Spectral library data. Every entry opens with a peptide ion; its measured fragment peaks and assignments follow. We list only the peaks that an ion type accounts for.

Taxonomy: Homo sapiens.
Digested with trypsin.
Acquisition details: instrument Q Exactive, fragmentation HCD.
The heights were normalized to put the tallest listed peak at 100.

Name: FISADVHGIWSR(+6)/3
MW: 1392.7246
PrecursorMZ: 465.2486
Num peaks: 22
110.072 37 immonium H
120.081 100 immonium F
131.082 9 SA-28 internal
159.077 11 SA internal
159.092 11 immonium W
181.139 8 y1
233.165 59 a2
237.135 4 VH internal
261.160 8 b2
274.104 24 SAD internal
357.194 3 GIW internal
372.206 3 y6-18^2+
381.211 33 y6^2+
430.745 9 y7^2+
454.249 8 y3
488.258 4 y8^2+
523.774 3 y9^2+
567.292 20 y10^2+
623.834 5 y11^2+
624.356 43 y5
761.414 29 y6
860.482 7 y7
How sure: near certain

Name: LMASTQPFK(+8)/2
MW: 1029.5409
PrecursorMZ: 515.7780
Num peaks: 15
101.071 14 immonium Q
104.053 13 immonium M
120.081 12 immonium F
137.116 7 y1-18
155.128 12 y1
217.137 100 a2
245.131 34 b2
302.196 7 y2
399.249 80 y3
510.280 6 y4-17
628.351 6 y5
715.381 18 y6
768.419 7 y7-18
786.424 89 y7
917.459 21 y8
How sure: near certain

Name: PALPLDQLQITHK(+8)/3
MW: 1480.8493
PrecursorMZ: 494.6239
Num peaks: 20
101.071 88 immonium Q
110.072 69 immonium H
137.117 59 y1-18
141.102 76 a2
155.128 82 y1
169.097 100 b2
282.182 43 b3
292.186 28 y2
326.171 40 PLD internal
343.196 21 QIT internal
393.233 42 y3
429.256 25 y7-18^2+
492.318 32 b5
506.317 20 y4
567.311 23 PLDQL internal
600.846 24 y10^2+
607.342 20 b6
617.350 32 y5-17
735.394 25 b7
747.461 21 y6
How sure: near certain